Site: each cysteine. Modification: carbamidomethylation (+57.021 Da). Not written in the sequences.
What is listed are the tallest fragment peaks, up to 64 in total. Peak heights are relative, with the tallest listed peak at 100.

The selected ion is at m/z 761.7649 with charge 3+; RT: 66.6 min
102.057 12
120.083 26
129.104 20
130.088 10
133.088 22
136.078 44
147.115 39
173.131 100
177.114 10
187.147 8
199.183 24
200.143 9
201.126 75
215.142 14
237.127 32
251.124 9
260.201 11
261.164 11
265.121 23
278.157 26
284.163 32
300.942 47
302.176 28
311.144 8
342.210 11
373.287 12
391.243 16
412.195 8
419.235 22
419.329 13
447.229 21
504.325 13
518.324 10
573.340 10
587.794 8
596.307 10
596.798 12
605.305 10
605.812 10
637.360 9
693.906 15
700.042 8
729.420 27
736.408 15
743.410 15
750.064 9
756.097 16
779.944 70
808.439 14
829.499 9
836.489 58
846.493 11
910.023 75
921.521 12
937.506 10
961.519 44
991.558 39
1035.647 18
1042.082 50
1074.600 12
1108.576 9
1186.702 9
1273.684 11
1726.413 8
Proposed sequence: SLTYFLTAISSNRPILDIMK, near certain
Calculated mass: 2282.2344 Da
Error: +16.8 ppm
Explained intensity: 65%
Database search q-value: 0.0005
Observed mass: 2282.273 Da
Order taken from the database: S1-L2, S10-R13, P14-D17
Peaks accounted for:
Imm-F 120.08
y1-H2O 129.10
y1-NH3 130.09
Imm-Y 136.08
y1 147.12
a2 173.13
LT-CO internal 187.15
b2 201.13
LT internal 215.14
TY-CO internal 237.13
FL internal 261.16
TY internal 265.12
y2 278.16
b3-H2O 284.16
b3 302.18
YF internal 311.14
y3 391.24
TYF internal 412.20
b4-H2O 447.23
y11++ 637.36
y12++ 693.91
y13++ 729.42
y14++ 779.94
b7-H2O 808.44
y7 829.50
y15++ 836.49
y16++ 910.02
y17++ 991.56
y18++ 1042.08

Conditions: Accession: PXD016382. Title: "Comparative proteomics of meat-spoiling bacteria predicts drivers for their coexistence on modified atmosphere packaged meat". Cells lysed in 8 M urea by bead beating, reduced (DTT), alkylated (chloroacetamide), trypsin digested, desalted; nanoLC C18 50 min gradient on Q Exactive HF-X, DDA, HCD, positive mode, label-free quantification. Digestion of the proteins employed trypsin. MS2 spectra: HCD, acquired on Q Exactive HF-X.